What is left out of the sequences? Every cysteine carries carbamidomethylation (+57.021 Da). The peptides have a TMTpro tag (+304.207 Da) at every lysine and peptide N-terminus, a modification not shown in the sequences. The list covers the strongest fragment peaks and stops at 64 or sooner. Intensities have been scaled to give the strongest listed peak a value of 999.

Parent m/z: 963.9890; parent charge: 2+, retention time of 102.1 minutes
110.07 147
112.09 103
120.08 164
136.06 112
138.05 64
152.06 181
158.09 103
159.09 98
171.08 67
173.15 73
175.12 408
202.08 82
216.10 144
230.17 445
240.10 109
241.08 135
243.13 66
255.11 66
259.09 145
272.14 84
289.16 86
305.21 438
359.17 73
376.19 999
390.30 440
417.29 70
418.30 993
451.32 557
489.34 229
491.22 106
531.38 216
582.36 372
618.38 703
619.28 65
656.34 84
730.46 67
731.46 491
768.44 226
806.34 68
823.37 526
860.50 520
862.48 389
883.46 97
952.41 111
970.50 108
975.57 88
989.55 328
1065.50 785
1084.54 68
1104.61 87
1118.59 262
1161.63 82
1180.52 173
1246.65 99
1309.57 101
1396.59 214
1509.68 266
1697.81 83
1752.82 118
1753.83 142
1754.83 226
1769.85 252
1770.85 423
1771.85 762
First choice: LLSEDIEGFQDSNR
Chance of being right: 99%
Competing matches: none
PTMs: only the fixed ones
Error: -1.1 ppm
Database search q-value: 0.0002
Observed mass: 1925.963 Da
Ions assigned:
110.07 147 unknown
112.09 103 immonium R-NH3
120.08 164 immonium F
136.06 112 unknown
138.05 64 unknown
152.06 181 unknown
158.09 103 y1-NH3
159.09 98 unknown
171.08 67 unknown
173.15 73 unknown
175.12 408 y1
202.08 82 SN internal
216.10 144 unknown
230.17 445 unknown
240.10 109 unknown
241.08 135 unknown
243.13 66 IE internal
255.11 66 unknown
259.09 145 unknown
272.14 84 y2-NH3
289.16 86 y2
305.21 438 cleaved tag
359.17 73 y3-NH3
376.19 999 y3
390.30 440 a1
417.29 70 unknown
418.30 993 b1
451.32 557 unknown
489.34 229 unknown
491.22 106 y4
531.38 216 b2
582.36 372 unknown
618.38 703 unknown
619.28 65 y5
656.34 84 unknown
730.46 67 unknown
731.46 491 unknown
768.44 226 unknown
806.34 68 y7-NH3
823.37 526 y7
860.50 520 unknown
862.48 389 b5
883.46 97 unknown
952.41 111 y8
970.50 108 unknown
975.57 88 b6
989.55 328 unknown
1065.50 785 y9
1084.54 68 unknown
1104.61 87 b7
1118.59 262 unknown
1161.63 82 b8
1180.52 173 y10
1246.65 99 unknown
1309.57 101 y11
1396.59 214 y12
1509.68 266 y13
1697.81 83 unknown
1752.82 118 unknown
1753.83 142 unknown
1754.83 226 unknown
1769.85 252 unknown
1770.85 423 unknown
1771.85 762 unknown

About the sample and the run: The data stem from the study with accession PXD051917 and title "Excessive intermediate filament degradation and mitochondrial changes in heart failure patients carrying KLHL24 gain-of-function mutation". The sample was sourced from Homo sapiens. Protease used: trypsin. Instrument = Orbitrap Exploris 480; fragmentation = HCD.